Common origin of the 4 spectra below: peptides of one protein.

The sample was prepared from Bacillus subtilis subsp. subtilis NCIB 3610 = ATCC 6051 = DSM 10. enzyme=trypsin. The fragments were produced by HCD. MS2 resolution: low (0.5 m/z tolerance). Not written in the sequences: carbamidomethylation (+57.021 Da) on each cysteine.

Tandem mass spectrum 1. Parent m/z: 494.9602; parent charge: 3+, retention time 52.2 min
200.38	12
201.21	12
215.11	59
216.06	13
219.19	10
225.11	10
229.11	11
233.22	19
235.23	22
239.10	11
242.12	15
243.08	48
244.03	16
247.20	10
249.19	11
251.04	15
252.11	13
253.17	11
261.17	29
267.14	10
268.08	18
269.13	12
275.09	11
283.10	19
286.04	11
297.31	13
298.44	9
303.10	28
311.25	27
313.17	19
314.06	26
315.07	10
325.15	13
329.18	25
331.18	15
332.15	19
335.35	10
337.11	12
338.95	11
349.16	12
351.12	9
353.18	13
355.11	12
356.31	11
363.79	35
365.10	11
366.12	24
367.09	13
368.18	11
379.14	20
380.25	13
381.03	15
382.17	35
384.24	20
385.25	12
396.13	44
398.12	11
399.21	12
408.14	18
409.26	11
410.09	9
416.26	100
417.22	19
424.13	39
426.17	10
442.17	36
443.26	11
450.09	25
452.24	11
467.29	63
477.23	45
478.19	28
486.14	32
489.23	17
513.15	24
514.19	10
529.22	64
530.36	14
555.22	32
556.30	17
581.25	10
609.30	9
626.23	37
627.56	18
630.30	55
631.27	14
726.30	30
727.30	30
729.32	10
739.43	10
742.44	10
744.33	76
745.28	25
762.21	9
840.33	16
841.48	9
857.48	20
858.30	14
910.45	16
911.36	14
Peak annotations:
303.10: y2 +QR
416.26: y3 +L
529.22: y4 +L
630.30: y5 +T
744.33: y6 +N
857.48: y7 +I
243.08: b2 +LE
314.06: b3 +A
442.17: b4 +Q
555.22: b5 +I
626.23: b6 +A
739.43: b7 +I
398.12: y3-H2O
424.13: b4-H2O
215.11: a2
286.04: y2-NH3 or a3
417.22: y3 M+1
443.26: b4 M+1
530.36: y4 M+1
631.27: y5 M+1
745.28: y6 M+1
858.30: y7 M+1
Sequences that fit:
1. LEAQIAINTLLQR (confident, 99%)

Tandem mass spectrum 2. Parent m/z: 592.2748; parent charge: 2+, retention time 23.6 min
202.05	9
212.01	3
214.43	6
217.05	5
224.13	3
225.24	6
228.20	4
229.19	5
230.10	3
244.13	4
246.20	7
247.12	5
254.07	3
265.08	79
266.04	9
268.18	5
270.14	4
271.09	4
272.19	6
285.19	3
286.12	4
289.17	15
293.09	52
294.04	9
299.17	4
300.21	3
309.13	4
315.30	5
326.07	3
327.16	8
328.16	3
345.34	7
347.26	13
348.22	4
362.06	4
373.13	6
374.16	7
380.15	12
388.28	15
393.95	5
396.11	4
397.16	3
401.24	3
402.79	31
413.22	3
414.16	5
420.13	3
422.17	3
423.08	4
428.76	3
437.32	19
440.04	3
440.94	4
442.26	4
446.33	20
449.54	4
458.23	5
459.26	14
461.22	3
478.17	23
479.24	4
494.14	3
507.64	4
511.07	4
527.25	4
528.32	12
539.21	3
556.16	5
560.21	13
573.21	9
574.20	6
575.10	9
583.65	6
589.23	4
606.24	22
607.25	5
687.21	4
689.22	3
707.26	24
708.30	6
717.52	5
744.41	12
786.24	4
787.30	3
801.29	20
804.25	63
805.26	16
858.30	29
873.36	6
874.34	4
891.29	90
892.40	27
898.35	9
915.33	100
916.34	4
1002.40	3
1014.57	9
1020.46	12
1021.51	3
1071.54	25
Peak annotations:
246.20: y2 +AR
347.26: y3 +T
478.17: y4 +M
606.24: y5 +Q
707.26: y6 +T
804.25: y7 +P
402.79: y7++
891.29: y8 +S
446.33: y8++
1020.46: y9 +E
293.09: b2 +YE
380.15: b3 +S
589.23: y5-NH3
873.36: y8-H2O
437.32: y8-H2O++
1002.40: y9-H2O
362.06: b3-H2O
459.26: b4-H2O
560.21: b5-H2O
265.08: a2
479.24: y4 M+1
607.25: y5 M+1
708.30: y6 M+1
805.26: y7 M+1
892.40: y8 M+1
1021.51: y9 M+1
Sequences that fit:
1. YESPTQMTAR (confident, 99%)

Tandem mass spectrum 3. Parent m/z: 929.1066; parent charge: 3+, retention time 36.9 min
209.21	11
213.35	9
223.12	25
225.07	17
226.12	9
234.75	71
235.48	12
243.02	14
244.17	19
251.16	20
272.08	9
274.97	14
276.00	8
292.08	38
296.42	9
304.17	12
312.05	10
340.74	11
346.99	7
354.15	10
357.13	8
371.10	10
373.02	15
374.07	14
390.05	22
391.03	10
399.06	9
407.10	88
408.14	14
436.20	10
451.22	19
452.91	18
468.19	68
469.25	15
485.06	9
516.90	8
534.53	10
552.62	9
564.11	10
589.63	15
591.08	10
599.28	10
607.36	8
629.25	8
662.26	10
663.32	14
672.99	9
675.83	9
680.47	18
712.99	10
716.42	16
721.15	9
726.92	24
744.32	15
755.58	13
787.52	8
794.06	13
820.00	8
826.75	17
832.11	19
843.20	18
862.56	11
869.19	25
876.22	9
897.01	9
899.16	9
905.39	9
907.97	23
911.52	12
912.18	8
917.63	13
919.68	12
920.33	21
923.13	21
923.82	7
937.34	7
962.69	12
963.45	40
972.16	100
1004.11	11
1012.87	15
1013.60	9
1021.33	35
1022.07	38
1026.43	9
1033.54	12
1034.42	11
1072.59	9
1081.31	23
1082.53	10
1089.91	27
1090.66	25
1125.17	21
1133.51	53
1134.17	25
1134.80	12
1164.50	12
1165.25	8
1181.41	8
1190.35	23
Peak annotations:
468.19: y3 +HRR
234.75: y3++
680.47: y5 +PD
907.97: y14++
972.16: y15++ +Q
1021.33: y16++ +V
1089.91: y17++ +H
1133.51: y18++ +S
1190.35: y19++ +L
292.08: b2 +YQ
407.10: b3 +D
744.32: b6 +LSH
672.99: b11++
408.14: b3 M+1
469.25: y3 M+1
Sequences that fit:
1. YQDLSHVQNQMMLFQNQPDHRR (confident, 99%)

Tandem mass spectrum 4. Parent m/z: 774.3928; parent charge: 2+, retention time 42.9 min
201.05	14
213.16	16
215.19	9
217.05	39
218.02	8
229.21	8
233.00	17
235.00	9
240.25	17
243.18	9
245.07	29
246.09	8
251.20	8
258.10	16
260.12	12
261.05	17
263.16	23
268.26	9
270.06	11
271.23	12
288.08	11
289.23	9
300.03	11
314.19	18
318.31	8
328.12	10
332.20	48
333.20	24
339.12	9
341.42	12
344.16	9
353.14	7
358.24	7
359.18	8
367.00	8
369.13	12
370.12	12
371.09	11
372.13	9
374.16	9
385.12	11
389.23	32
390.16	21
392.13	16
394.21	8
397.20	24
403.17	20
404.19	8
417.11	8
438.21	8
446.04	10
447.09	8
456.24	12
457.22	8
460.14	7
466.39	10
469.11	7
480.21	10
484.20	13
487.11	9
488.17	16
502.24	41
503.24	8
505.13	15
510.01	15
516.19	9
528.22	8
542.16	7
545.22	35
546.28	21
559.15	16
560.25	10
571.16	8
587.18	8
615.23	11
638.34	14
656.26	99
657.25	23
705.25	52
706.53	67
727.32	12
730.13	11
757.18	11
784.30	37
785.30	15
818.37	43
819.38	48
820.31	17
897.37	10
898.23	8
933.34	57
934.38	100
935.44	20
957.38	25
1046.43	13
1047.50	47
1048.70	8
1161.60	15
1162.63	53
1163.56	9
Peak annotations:
288.08: y2 +IR
389.23: y3 +T
488.17: y4 +V
545.22: y5 +G
705.25: y6 +C
818.37: y7 +I
933.34: y8 +D
1046.43: y9 +I
1161.60: y10 +D
258.10: b3 +VAS
502.24: b5 +ED
615.23: b6 +I
270.06: y2-H2O
528.22: y5-NH3
369.13: b4-H2O
484.20: b5-H2O
359.18: a4
587.18: a6
503.24: b5 M+1
Sequences that fit:
1. VASEDIDICGVTIR (confident, 99%)

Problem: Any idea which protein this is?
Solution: Biotin biosynthesis cytochrome P450 (bioI, P53554).

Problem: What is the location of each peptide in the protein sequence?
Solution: YQDLSHVQNQMMLFQNQPDHRR (70-91), YESPTQMTAR (278-287), VASEDIDICGVTIR (288-301), LEAQIAINTLLQR (353-365).

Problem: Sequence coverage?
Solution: The protein has 395 residues and they cover 59 of them (15%).